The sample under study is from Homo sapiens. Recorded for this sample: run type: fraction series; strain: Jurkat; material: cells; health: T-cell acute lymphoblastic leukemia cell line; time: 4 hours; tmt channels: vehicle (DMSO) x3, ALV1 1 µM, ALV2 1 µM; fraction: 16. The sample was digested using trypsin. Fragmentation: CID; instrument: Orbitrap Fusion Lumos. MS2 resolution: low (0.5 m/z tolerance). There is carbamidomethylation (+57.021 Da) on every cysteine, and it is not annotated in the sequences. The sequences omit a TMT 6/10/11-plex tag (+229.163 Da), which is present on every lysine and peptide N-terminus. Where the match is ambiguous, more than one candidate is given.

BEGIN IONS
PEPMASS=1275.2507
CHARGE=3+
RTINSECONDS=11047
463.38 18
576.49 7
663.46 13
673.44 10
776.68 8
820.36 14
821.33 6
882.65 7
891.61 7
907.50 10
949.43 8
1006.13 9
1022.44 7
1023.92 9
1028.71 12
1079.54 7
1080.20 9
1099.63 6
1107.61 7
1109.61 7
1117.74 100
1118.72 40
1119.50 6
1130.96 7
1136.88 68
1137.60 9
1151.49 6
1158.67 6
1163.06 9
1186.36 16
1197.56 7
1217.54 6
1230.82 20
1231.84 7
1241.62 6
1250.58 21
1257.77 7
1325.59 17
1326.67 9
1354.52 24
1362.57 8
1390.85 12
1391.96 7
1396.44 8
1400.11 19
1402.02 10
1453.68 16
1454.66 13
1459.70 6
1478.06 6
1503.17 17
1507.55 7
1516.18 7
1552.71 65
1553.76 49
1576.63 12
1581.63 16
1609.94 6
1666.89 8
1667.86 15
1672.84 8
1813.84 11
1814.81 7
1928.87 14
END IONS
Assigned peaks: y2 +SK at 463.38, y3 +L at 576.49, y4 +S at 663.46, y5 +L at 776.68, y6 +D at 891.61, y8 +PE at 1117.74, y9 +L at 1230.82, y10 +C at 1390.85, y16(2+) at 1006.13, y17(2+) +F at 1079.54, y18(2+) +N at 1136.88, y19(2+) +V at 1186.36, y20(2+) +Q at 1250.58, y23(2+) +SSE at 1402.02, y25(2+) +SD at 1503.17, y26(2+) +F at 1576.63, b4 at 673.44, b5 +F at 820.36, b6 +S at 907.50, b7 +D at 1022.44, b8 +S at 1109.61, b10 +SE at 1325.59, b11 +Q at 1453.68, b12 +V at 1552.71, b13 +N at 1666.89, b14 +F at 1813.84, b15 +D at 1928.87, b18(2+) +SED at 1130.96, b20(2+) +SS at 1217.54, b22(2+) +CL at 1354.52, b26(2+) at 1581.63, y8-H2O at 1099.63, b5 iso1 at 821.33, y8 iso1 at 1118.72, y9 iso1 at 1231.84, b10 iso1 at 1326.67, y10 iso1 at 1391.96, b11 iso1 at 1454.66, b12 iso1 at 1553.76, b14 iso1 at 1814.81
Rank 1: DDNVFSDSSEQVNFDSEDSSCLPEDLSLSK
Posterior probability: 0.99
Other possibilities: nothing close
Formula: C154[13C]8H249N37[15N]2O65S | Mass error: -0.1 ppm | Share of listed intensity explained: 79% | Bonds covered: 20 of 29 | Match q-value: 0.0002 | Source protein: Zinc finger and BTB domain-containing protein 21 (ZBTB21, Q9ULJ3) | Residues: 843-872 | Measured neutral mass: 3822.730 Da